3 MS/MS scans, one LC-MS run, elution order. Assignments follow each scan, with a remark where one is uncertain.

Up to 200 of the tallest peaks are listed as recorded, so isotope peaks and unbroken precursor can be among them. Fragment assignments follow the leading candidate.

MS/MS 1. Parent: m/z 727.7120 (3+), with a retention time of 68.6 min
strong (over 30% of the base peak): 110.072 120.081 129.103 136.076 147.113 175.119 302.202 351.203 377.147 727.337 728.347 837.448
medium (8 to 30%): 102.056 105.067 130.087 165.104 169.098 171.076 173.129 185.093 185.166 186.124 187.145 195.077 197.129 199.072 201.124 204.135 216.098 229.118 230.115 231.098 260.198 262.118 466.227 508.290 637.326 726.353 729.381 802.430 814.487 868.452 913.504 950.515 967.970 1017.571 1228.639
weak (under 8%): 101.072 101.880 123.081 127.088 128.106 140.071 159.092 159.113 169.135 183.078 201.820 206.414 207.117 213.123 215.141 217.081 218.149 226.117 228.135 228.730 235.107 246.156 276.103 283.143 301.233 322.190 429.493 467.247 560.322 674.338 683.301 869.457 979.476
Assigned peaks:
175.12,y(1) +R
246.16,y(2) +A
508.29,y(4) +YV
637.33,y(5) +E
837.45,y(7) +TV
950.52,y(8) +L
231.10,b(2) +ET
967.97,b(18)^2
467.25,y(8)-NH3^2
802.43,y(14)-NH3^2
102.06,a(1)
101.07,immonium Q
136.08,immonium Y
Matches:
1) ETTNGGKLDQSVLTVEYVAR isolated at M+1 (prob. 0.65)
2) ETTN(deam)GGKLDQSVLTVEYVAR (prob. 0.05)
3) another sequence or form (prob. 0.30)
Either deamidation, or the instrument picked a heavier isotope.

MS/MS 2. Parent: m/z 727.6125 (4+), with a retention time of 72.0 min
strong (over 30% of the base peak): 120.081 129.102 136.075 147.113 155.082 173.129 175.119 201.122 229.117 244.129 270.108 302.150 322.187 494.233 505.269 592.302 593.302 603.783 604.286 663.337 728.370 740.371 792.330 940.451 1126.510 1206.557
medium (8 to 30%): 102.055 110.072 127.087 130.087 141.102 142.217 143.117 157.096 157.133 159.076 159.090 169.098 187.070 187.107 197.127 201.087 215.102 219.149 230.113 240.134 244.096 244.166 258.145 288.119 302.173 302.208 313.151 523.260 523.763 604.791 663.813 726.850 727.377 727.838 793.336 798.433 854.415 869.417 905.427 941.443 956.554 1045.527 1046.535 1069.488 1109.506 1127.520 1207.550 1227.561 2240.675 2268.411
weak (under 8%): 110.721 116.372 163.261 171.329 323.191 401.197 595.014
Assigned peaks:
175.12,y(1) +R
505.27,y(5)
592.30,y(6) +S
663.34,y(7) +A
1045.53,y(11)
523.26,y(11)^2
215.10,b(2) +VD
593.30,y(13)-H2O^2
187.11,a(2)
240.13,SVA-H2O internal
244.13,SGV internal
258.15,SVA internal
270.11,PGD internal
313.15,GASP internal
120.08,immonium F
523.76,y(11)^2 M+1
1046.54,y(11) M+1
Matches:
1) VDVDTGRPLFAM(ox)SVAAGASPGDLASGVSSR isolated at M+1 (prob. 0.60)
2) another sequence or form (prob. 0.40)

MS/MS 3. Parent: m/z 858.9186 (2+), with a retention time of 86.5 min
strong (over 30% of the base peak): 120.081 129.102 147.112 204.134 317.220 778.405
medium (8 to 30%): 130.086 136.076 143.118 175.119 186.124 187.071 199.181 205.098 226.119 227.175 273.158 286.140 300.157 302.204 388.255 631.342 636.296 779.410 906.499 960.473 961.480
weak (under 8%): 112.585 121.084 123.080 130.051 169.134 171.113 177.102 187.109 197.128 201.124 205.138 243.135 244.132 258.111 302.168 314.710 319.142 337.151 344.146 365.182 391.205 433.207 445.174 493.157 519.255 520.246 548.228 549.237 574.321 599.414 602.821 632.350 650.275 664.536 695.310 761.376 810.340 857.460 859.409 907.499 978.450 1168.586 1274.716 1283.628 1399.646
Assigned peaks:
147.11,y(1) +K
204.13,y(2) +G
317.22,y(3) +L
388.26,y(4) +A
574.32,y(6) +GE
631.34,y(7) +G
778.41,y(8) +F
906.50,y(9) +K
1168.59,y(11) +FD
1283.63,y(12) +D
205.10,b(2) +FG
433.21,b(4) +ID
548.23,b(5) +D
695.31,b(6) +F
810.34,b(7) +D
129.10,y(1)-H2O
130.09,y(1)-NH3
186.12,y(2)-H2O
187.11,y(2)-NH3
761.38,y(8)-NH3
177.10,a(2)
143.12,GI-CO internal
171.11,GI internal
187.07,GE internal
258.11,GEA internal
286.14,GID internal
344.15,IDD internal
493.16,DDFD internal
120.08,immonium F
121.08,immonium F M+1
205.14,y(2) M+1
549.24,b(5) M+1
632.35,y(7) M+1
779.41,y(8) M+1
907.50,y(9) M+1
Matches:
1) FGIDDFDKFGGEALGK isolated at M+1 (prob. 0.99)

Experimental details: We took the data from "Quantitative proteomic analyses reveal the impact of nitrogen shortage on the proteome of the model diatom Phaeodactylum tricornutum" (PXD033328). Sample source (organism): Phaeodactylum tricornutum. 20 µg protein stacked in NuPAGE gel, in-gel trypsin digestion, tip-based strong cation exchange into 4 fractions, C18 desalting; nanoLC (Reprosil C18, 140 min gradient) on Q Exactive HF, data-dependent MS/MS. The sample: strain: Pt1 CCMP2561; material: cells; time: 7 days. Proteins were subjected to digestion with trypsin. Instrument used: Q Exactive HF. Fragmentation used: HCD.